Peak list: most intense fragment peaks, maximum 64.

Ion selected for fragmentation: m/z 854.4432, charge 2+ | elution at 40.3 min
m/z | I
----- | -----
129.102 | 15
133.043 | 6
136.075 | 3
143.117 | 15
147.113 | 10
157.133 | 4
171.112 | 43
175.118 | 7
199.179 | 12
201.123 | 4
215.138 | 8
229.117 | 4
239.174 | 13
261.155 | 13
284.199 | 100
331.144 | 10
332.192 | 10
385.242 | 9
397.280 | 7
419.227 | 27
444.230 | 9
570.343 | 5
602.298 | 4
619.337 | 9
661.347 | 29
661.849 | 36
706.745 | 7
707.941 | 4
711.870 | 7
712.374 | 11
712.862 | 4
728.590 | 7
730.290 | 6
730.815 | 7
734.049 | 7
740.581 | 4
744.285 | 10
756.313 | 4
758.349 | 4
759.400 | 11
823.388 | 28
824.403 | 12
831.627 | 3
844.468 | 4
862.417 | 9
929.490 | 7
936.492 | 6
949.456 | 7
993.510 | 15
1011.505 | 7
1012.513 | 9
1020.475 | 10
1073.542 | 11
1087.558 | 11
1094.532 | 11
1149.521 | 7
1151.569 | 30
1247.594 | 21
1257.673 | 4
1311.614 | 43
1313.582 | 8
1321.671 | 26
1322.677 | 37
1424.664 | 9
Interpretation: GILIC[Carbamidomethyl]GTGIGM[Oxidation]SISANK
Reliability: firm
Formula: C71H126N20O24S2 | Calculated monoisotopic mass: 1706.8695 Da | Intensity explained: 54% | Cleavages seen: 13 of 16 | Source protein: Putative sugar phosphate isomerase YwlF (ywlF, P39156) | Residues: 62-78 | Taxon: Bacillus subtilis | Precursor neutral mass: 1706.872 Da | Order not fixed by the main ion series: G1-I2, G10-M11, S12-I13
Peak annotations: b3 (284.20) | b2 (171.11) | y13 (1311.61) | y12 (1151.57) | y8 (823.39) | y4 (419.23) | y13-CH4SO (1247.59) | y10 (993.51) | y1-H2O (129.10) | a2 (143.12) | y2 (261.16) | y8-CH4SO (759.40) | y11 (1094.53) | int. IC[Carbamidomethyl]G (331.14) | y1 (147.11) | y3 (332.19) | y14 (1424.66) | y6 (619.34) | int. LIC[Carbamidomethyl]G (444.23) | b4 (397.28) | imm C(cam) (133.04) | y9 (936.49) | int. SI (201.12)

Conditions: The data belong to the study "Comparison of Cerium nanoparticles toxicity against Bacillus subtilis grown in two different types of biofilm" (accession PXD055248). Source organism: Bacillus subtilis. Experimental condition: strain: NCIB3610. Protein digestion was performed with trypsin. MS used: Q Exactive.